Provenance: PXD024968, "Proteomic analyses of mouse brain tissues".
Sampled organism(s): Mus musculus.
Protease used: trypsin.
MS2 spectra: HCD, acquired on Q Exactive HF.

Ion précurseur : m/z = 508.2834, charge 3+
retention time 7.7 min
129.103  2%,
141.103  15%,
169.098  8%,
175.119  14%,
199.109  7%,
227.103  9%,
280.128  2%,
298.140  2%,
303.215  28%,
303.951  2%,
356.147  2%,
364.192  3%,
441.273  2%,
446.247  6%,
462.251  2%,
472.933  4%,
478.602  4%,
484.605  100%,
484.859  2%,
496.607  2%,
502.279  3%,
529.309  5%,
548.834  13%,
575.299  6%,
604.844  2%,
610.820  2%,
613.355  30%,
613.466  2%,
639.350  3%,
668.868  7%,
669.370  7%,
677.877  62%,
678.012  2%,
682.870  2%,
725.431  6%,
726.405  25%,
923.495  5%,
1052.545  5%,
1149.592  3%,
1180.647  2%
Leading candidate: APEESKRPVPEKR
Reliability: 0.99
Modifications: none; Calculated mass: 1521.8263 Da; Precursor mass error: +1.3 ppm; Bonds covered: 9 of 12; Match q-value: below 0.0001; Protein: Titin (Ttn, A2ASS6); Protein positions: 10481-10493
Matched peaks:
- y1, 175.12
- y2, 303.22
- y4, 529.31
- y6, 725.43
- y7++, 441.27
- y9++, 548.83
- y10++, 613.36
- y11++, 677.88
- y12++, 726.41
- y12+++, 484.61
- b2, 169.10
- b3, 298.14
- b11++, 610.82
- y10-NH3++, 604.84
- y11-H2O++, 668.87
- y11-NH3++, 669.37
- b3-H2O, 280.13
- a2, 141.10
- prec-H2O+++, 502.28
- int PE-CO, 199.11
- int PE, 227.10
- int PEE, 356.15